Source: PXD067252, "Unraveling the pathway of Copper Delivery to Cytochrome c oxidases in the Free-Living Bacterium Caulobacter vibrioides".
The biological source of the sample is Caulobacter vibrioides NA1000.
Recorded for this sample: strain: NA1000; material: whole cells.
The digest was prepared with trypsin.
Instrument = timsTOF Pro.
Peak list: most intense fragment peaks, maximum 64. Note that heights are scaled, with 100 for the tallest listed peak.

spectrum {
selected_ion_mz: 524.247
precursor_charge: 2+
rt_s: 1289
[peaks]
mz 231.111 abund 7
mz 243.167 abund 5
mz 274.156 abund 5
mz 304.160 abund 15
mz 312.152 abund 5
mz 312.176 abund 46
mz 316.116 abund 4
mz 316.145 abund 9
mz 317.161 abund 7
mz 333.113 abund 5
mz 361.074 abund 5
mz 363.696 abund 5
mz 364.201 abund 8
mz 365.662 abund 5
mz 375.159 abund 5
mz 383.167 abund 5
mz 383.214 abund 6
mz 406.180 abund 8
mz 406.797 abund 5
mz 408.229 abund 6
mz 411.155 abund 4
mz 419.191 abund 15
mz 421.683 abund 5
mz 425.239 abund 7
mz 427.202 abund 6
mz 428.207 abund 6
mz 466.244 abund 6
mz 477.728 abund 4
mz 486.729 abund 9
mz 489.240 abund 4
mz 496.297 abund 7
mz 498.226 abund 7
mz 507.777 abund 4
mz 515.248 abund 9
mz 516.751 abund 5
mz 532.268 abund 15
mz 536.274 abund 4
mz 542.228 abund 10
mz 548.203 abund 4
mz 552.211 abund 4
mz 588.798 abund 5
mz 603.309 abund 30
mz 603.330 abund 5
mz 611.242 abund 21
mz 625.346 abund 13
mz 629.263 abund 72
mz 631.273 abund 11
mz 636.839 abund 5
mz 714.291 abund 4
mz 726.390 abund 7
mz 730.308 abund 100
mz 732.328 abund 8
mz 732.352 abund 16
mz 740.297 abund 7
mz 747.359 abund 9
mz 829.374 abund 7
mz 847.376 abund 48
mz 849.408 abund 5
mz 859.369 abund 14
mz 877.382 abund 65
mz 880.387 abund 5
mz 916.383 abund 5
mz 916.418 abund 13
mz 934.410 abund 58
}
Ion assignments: [(304.160, "y2"), (316.116, "internal DEA"), (316.145, "b3"), (419.191, "y3"), (498.226, "b5-H2O"), (515.248, "precursor-H2O++"), (532.268, "y4"), (603.309, "y5"), (732.352, "y6"), (829.374, "y7-H2O"), (847.376, "y7"), (934.410, "y8")]
What it could be: {"LSDEALDER": 0.90}
Molecular formula: C42H70N12O19
Calculated monoisotopic mass: 1046.4880 Da
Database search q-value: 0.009
Protein match: ATP-dependent DNA helicase (CCNA_00694, A0A0H3C6D8)
Position in protein: 335-343
Protein's organism: Caulobacter vibrioides
Precursor neutral mass: 1046.479 Da
Probably co-isolated: GLFTSDDHR, 2+, precursor 524.25. Ions: y2 312.176, y3 427.202, y4 542.228, y5 629.263, y6 730.308, y7 877.382